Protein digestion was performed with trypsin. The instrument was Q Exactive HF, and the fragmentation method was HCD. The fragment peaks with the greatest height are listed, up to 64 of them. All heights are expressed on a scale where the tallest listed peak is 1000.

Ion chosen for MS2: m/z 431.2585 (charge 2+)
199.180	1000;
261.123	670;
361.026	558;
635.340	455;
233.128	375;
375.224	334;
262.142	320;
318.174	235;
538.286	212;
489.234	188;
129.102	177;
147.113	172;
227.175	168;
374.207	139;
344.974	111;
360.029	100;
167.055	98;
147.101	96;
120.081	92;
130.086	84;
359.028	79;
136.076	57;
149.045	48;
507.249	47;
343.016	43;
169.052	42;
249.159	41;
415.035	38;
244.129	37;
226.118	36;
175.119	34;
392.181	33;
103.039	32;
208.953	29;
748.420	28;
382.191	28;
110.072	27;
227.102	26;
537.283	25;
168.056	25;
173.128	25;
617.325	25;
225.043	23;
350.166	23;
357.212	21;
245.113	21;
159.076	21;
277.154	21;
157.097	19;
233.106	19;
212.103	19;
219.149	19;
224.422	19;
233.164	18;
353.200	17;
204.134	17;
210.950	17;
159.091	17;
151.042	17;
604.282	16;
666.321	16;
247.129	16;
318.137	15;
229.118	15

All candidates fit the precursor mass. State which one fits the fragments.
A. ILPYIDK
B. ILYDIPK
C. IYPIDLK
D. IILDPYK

A

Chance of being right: 99%
Assigned peaks:
a2	199.180
internal PY	261.123
y5	635.340
internal PY-CO	233.128
y3	375.224
y2	262.142
y5++	318.174
y4	538.286
internal PYID	489.234
y1-H2O	129.102
y1	147.113
b2	227.175
internal LPY	374.207
y1-NH3	130.086
Y immonium	136.076
internal YI-CO	249.159
y2-H2O	244.129
internal YID	392.181
y6	748.420
y5-H2O	617.325
y3-H2O	357.212
y2-NH3	245.113
internal YI	277.154
internal ID	229.118